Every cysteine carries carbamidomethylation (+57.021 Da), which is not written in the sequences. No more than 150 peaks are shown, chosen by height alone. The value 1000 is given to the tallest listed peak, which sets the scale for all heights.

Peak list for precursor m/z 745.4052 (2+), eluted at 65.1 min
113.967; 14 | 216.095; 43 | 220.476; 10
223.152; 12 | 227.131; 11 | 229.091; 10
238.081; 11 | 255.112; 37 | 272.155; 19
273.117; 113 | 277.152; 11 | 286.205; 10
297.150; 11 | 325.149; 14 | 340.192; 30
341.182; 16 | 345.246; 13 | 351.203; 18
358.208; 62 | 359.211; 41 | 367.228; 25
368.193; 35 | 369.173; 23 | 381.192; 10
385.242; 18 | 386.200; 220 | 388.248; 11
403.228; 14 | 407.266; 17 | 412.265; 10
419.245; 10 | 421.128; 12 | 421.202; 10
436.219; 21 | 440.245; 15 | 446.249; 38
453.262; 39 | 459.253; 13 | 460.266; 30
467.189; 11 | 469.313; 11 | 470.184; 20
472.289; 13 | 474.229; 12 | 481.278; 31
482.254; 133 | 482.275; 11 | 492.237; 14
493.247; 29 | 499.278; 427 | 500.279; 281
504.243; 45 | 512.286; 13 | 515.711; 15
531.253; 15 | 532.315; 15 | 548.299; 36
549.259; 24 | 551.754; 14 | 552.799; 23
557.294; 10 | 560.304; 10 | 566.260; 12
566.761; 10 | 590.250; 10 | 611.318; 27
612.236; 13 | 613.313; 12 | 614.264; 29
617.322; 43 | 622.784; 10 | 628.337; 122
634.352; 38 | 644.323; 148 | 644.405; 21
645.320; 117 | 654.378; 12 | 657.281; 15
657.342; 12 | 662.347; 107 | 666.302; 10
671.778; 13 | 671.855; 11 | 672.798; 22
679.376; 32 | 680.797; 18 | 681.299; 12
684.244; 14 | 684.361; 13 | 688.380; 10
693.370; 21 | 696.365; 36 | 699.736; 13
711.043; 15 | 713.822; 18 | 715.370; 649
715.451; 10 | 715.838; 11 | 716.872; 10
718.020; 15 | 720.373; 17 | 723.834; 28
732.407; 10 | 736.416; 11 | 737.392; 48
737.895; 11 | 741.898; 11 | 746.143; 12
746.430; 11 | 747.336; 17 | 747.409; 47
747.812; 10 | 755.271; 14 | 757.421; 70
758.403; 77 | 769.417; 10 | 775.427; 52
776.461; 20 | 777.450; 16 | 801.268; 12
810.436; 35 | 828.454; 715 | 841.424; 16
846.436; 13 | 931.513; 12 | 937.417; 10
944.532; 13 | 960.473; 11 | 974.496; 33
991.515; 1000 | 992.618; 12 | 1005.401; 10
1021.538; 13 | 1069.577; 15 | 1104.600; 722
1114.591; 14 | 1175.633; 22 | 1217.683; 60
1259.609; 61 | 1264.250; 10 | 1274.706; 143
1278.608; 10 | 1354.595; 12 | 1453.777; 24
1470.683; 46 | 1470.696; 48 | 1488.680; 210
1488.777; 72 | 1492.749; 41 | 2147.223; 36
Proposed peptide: NTGILYISQPLDR - almost certain
Modifications: none; Matched intensity: 67%; Backbone bonds with an ion: 9 of 12; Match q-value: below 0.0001; Protein: Cadherin domain-containing protein (A0A8C9ZDM0); Neutral mass: 1488.796 Da; Order not fixed by the main ion series: Q9-P10, L11-R13
Annotated peaks:
- 216.095: b(2)
- 273.117: b(3)
- 277.152: internal LY
- 358.208: a(4)
- 368.193: b(4)-H2O
- 369.173: b(4)-NH3
- 385.242: internal TGIL
- 386.200: b(4)
- 403.228: y(3)
- 481.278: b(5)-H2O
- 482.254: b(5)-NH3
- 482.275: y(4)-H2O
- 499.278: b(5)
- 500.279: b(5) M+1
- 552.799: y(9)^2
- 611.318: y(5)-NH3
- 628.337: y(5)
- 634.352: a(6)
- 662.347: b(6)
- 679.376: y(12)-H2O^2
- 688.380: y(12)^2
- 715.370: y(6)
- 757.421: b(7)-H2O
- 758.403: b(7)-NH3
- 775.427: b(7)
- 810.436: y(7)-H2O
- 828.454: y(7)
- 974.496: y(8)-NH3
- 991.515: y(8)
- 1104.600: y(9)
- 1217.683: y(10)
- 1274.706: y(11)

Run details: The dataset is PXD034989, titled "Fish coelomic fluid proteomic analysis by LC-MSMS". The peptides result from digestion with trypsin. Source instrument: timsTOF Pro.